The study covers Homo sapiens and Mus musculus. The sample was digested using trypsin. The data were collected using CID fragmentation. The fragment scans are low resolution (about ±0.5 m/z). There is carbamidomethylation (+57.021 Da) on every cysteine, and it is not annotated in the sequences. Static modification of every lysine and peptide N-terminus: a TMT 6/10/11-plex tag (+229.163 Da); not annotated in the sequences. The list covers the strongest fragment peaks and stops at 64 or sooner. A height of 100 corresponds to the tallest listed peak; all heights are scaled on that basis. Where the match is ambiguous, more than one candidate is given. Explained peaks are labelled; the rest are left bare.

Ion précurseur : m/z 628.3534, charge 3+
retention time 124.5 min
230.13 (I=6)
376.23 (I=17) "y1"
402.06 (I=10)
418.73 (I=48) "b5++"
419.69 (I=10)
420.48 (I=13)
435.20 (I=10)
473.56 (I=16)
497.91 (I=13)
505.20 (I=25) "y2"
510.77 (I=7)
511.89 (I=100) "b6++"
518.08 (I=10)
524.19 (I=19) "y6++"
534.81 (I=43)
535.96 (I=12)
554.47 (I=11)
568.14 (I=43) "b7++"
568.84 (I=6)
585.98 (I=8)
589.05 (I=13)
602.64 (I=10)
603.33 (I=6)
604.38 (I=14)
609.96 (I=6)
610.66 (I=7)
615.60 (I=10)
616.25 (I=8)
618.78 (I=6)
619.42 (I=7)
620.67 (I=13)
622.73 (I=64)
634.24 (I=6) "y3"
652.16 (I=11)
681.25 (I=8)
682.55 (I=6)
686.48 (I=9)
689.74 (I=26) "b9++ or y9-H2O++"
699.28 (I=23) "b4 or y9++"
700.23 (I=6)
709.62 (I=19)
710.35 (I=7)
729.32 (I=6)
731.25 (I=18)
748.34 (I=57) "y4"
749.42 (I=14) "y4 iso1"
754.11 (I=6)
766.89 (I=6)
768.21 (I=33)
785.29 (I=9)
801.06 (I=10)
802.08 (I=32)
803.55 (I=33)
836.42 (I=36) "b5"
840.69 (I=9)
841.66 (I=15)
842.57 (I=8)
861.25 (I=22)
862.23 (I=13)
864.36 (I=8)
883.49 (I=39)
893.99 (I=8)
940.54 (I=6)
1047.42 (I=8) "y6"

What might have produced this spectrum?
- QEVLHWLNEEK (firm)

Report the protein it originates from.
Serine/threonine-protein phosphatase 6 regulatory subunit 2 (Ppp6r2, Q8R3Q2, Mus musculus), residues 180 to 190.

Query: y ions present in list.
y1, y2, y3, y4 and y6.

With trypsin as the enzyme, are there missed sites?
None.

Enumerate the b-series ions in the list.
b5, b6 and b7.